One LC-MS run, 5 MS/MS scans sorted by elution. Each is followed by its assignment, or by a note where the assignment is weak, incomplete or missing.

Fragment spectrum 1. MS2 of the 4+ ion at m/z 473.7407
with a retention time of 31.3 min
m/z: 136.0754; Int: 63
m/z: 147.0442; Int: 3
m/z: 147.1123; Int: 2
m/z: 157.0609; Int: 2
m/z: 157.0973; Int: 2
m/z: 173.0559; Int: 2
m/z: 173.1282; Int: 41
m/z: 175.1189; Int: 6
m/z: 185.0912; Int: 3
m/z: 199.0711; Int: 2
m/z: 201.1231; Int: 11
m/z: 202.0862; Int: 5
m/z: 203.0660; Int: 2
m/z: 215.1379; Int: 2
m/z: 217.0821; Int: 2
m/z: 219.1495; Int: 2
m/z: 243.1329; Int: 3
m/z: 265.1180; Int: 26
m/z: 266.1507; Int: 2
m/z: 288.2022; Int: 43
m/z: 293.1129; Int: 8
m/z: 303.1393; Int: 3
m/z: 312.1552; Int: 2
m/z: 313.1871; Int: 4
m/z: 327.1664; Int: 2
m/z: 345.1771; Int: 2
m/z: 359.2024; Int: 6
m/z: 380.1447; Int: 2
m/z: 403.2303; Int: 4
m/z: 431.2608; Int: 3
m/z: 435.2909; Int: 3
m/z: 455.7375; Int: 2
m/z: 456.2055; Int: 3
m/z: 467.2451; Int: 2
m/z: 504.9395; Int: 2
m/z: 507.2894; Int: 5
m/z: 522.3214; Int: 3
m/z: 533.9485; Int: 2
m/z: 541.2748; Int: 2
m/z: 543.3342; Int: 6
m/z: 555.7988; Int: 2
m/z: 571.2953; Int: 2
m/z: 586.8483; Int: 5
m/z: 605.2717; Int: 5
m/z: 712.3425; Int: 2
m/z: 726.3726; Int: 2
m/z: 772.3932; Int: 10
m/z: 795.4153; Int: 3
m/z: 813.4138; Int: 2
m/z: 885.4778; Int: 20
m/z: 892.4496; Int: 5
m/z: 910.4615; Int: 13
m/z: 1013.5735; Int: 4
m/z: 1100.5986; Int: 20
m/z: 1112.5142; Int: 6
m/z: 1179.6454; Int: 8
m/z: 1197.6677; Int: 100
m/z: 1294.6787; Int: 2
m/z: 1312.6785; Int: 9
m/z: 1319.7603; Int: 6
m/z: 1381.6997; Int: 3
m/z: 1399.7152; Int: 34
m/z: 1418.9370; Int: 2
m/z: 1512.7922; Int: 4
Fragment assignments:
ion	m/z
y1	175.1189
y2	288.2022
y3	403.2303
y7	772.3932
y8	885.4778
y9	1013.5735
y9(2+)	507.2894
y10	1100.5986
y11	1197.6677
y12	1312.6785
y13	1399.7152
y13(3+)	467.2451
y14	1512.7922
y14(3+)	504.9395
y15(3+)	533.9485
b2	293.1129
b3	380.1447
y11-18	1179.6454
y12-18	1294.6787
y13-18	1381.6997
a2	265.1180
int. PS-28	157.0973
int. SL-28	173.1282
int. PS	185.0912
int. ES-18	199.0711
int. SL	201.1231
int. SD	203.0660
int. ES	217.0821
int. PSK	313.1871
imm(Y)	136.0754
Leading candidate: YESLSDPSKLD[Dehydrated]SGKDLR
Confidence: 70%
Competing matches: YESLSDPSKLDS[Dehydrated]GKDLR [15%]; something else [15%]
These differ only in where the modification sits.

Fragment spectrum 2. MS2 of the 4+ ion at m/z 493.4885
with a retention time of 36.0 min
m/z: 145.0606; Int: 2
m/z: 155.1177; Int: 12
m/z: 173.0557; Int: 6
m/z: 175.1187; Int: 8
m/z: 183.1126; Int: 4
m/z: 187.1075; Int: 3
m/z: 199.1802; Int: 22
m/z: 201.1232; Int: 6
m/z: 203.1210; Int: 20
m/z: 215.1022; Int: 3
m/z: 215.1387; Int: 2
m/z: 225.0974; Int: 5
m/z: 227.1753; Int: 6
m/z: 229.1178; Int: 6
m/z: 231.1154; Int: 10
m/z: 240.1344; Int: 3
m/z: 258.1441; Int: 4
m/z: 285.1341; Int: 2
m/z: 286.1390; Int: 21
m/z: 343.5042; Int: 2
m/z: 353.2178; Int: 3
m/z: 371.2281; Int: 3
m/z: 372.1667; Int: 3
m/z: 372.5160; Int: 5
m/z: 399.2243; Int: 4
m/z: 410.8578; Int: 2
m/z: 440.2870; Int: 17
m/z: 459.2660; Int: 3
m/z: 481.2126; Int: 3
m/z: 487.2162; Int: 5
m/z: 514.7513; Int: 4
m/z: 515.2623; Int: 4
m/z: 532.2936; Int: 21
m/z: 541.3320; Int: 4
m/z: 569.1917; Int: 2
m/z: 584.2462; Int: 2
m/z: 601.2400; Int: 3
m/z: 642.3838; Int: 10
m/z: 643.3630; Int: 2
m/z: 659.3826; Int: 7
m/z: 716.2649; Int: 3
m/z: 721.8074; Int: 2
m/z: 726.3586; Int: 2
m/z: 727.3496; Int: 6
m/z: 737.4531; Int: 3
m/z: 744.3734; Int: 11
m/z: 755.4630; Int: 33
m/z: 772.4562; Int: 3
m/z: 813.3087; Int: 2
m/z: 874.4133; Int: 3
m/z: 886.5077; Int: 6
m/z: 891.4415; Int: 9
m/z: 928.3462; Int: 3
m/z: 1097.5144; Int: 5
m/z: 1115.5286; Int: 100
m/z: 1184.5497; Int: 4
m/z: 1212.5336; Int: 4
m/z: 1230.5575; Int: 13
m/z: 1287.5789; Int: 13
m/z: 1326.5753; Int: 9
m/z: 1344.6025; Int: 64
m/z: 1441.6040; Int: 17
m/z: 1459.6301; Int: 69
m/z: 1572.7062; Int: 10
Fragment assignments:
ion	m/z
y1	175.1187
y4	532.2936
y6	744.3734
y7	891.4415
y8(2+)	514.7513
y8(3+)	343.5042
y9	1115.5286
y9(3+)	372.5160
y10	1230.5575
y10(3+)	410.8578
y11	1287.5789
y12	1344.6025
y13	1459.6301
y13(3+)	487.2162
y14	1572.7062
b2	173.0557
b3	286.1390
b4	399.2243
y4-17	515.2623
y6-18	726.3586
y6-17	727.3496
y7-17	874.4133
y9-18	1097.5144
y13-17(2+)	721.8074
a2	145.0606
a3	258.1441
a4	371.2281
int. II-28	199.1802
int. DI-28	201.1232
int. SH	225.0974
int. II	227.1753
int. DI	229.1178
int. HF	285.1341
int. SHF	372.1667
Leading candidate: GDIIIDGGN[Deamidated]SHFPDSNRR
Confidence: 98%

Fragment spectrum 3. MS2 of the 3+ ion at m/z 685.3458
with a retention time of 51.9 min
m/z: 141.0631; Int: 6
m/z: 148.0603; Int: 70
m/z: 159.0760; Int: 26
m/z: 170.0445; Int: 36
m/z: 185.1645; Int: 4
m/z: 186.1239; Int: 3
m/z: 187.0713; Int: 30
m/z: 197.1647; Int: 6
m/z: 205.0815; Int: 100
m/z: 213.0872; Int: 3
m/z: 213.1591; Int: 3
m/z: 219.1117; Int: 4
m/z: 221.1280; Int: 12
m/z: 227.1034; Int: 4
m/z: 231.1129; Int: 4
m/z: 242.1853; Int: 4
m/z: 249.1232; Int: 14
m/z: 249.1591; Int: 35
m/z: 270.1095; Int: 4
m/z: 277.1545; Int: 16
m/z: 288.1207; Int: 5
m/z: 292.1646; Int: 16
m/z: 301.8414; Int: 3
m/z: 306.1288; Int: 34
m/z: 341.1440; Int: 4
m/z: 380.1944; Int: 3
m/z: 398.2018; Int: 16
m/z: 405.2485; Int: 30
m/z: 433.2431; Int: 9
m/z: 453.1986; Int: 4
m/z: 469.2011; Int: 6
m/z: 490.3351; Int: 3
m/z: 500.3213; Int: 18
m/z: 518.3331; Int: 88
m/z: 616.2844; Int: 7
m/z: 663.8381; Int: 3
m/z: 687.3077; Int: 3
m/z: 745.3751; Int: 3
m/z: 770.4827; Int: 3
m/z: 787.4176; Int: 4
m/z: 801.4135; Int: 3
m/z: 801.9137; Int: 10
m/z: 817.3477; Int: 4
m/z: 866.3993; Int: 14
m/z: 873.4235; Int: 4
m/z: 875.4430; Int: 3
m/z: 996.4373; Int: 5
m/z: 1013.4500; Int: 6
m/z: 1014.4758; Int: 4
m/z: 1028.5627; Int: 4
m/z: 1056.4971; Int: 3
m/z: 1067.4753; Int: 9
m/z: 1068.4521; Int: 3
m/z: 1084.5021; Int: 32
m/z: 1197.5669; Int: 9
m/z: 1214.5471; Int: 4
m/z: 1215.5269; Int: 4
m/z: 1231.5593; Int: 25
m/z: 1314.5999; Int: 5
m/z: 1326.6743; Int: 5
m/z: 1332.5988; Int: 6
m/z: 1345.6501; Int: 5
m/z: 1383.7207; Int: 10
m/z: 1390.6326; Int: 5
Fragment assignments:
ion	m/z
y1	148.0603
y2	205.0815
y3	306.1288
y4	453.1986
b2	277.1545
b3	405.2485
b4	518.3331
b12	1383.7207
b14(2+)	801.4135
y2-18	187.0713
y3-18	288.1207
b4-18	500.3213
a2	249.1591
a4	490.3351
int. TG	159.0760
int. GK	186.1239
int. PD	213.0872
int. FA	219.1117
int. FT-28	221.1280
int. PE	227.1034
int. FT-18	231.1129
int. KI	242.1853
int. FT	249.1232
int. PDG	270.1095
int. YK	292.1646
int. PEN	341.1440
int. PDGK	398.2018
int. PENQ	469.2011
int. PENQFA	687.3077
Leading candidate: IYKIPDGKPENQFAFTGE
Confidence: 90%

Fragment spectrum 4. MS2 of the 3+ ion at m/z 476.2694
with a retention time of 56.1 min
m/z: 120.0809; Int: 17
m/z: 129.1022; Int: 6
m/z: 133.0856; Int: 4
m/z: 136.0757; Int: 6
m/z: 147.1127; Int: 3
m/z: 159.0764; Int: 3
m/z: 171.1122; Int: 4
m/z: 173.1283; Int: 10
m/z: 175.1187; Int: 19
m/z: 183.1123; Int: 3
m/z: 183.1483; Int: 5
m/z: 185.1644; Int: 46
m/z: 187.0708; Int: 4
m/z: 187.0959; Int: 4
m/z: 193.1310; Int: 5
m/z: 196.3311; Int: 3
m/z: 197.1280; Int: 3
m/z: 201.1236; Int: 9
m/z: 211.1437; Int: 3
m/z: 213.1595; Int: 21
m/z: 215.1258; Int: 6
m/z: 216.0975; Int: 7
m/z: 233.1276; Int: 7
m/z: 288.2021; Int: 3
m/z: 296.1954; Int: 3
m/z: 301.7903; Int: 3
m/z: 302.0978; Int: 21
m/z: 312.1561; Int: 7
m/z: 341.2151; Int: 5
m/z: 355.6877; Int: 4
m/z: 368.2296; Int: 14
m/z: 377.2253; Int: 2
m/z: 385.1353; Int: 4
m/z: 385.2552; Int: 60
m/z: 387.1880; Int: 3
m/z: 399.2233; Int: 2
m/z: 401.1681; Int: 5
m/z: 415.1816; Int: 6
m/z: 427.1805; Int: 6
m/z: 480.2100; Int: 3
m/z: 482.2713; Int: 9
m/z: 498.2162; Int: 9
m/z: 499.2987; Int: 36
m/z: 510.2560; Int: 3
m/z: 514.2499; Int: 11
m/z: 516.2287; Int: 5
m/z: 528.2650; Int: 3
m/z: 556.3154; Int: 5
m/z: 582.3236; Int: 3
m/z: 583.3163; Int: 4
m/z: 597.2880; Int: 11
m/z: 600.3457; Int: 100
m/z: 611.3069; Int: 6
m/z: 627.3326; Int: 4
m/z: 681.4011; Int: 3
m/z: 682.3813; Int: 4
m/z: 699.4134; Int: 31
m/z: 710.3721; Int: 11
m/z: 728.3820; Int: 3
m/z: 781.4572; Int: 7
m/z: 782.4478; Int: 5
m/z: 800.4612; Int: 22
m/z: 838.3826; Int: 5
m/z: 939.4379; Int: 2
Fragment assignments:
ion	m/z
y1	175.1187
y2	288.2021
y3	385.2552
y3(2+)	193.1310
y4	499.2987
y5	600.3457
y6	699.4134
y7	800.4612
b2	213.1595
b4	399.2233
b5	514.2499
b6	627.3326
b7	728.3820
y3-17	368.2296
y4-17	482.2713
y5-17	583.3163
y6-18	681.4011
y6-17	682.3813
y7-18	782.4478
b7-18	710.3721
a2	185.1644
int. AD-28	159.0764
int. VA	171.1122
int. TV-28	173.1283
int. TV-18	183.1123
int. PI-28	183.1483
int. AD	187.0708
int. TV	201.1236
int. PI	211.1437
int. TN	216.0975
int. ADD	302.0978
int. VADD	401.1681
int. ADDL	415.1816
Leading candidate: LVADDLTVTNPIR
Confidence: 99%

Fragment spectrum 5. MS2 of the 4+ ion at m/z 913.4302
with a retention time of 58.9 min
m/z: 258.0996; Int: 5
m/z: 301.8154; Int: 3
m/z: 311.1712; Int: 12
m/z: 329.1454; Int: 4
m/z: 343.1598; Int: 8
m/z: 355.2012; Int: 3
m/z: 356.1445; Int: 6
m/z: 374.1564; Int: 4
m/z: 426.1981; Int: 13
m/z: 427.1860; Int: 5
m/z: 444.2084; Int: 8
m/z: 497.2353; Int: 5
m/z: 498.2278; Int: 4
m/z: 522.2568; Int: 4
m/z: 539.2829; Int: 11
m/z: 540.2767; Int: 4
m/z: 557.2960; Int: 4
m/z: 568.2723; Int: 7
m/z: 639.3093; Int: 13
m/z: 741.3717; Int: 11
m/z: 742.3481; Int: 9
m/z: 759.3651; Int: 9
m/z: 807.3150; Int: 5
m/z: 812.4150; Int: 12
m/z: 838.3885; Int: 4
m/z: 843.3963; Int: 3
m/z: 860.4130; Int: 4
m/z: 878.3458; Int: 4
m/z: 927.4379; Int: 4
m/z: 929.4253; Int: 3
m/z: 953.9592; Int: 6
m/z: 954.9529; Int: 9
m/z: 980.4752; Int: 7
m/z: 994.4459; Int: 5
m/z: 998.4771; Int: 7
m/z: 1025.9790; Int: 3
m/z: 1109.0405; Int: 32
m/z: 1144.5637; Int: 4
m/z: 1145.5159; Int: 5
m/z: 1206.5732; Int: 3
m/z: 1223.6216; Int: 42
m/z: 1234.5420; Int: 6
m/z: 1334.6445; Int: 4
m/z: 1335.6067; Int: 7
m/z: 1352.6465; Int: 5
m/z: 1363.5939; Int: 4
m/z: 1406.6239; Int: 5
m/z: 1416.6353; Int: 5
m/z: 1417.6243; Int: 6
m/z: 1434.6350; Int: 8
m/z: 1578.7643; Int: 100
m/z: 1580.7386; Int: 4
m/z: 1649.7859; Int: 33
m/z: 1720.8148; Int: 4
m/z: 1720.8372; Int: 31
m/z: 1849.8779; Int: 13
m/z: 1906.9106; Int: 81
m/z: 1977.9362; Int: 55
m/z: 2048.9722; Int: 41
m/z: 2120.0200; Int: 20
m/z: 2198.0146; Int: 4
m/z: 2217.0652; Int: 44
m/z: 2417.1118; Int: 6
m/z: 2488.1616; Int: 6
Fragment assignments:
ion	m/z
y7	741.3717
y8	812.4150
y9	927.4379
y10	998.4771
y12	1223.6216
y15	1578.7643
y16	1649.7859
y17	1720.8372
y18	1849.8779
y19	1906.9106
y19(2+)	953.9592
y20	1977.9362
y21	2048.9722
y22	2120.0200
y23	2217.0652
y23(2+)	1109.0405
y24(2+)	1144.5637
y25	2417.1118
y26	2488.1616
b3	343.1598
b4	444.2084
b5	557.2960
b6	759.3651
b7	860.4130
b11	1234.5420
b12	1363.5939
b13	1434.6350
y3-18	355.2012
y10-18	980.4752
y13-18	1334.6445
b4-18	426.1981
b4-17	427.1860
b5-18	539.2829
b6-17	742.3481
b7-17	843.3963
b8-18	929.4253
b10-18	1145.5159
b13-18	1416.6353
b13-17	1417.6243
a12	1335.6067
int. APAA	311.1712
int. AAGE	329.1454
int. PEE	356.1445
int. PAAAGE	497.2353
Leading candidate: DNLTLW[Oxidation]TSSEAEAPAAAGEAAPEEPKADAPAAEEPK
Confidence: 90%

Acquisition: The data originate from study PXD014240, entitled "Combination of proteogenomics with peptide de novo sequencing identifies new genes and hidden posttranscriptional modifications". Sample organism: Sordaria macrospora. Experimental condition: strain: R19027 (wild type); genotype: wild type; genome: PRJNA391581; material: mycelium; time: 7 days; medium: BMM liquid medium; method: trypsin digestion, pH 8. The digestion used trypsin.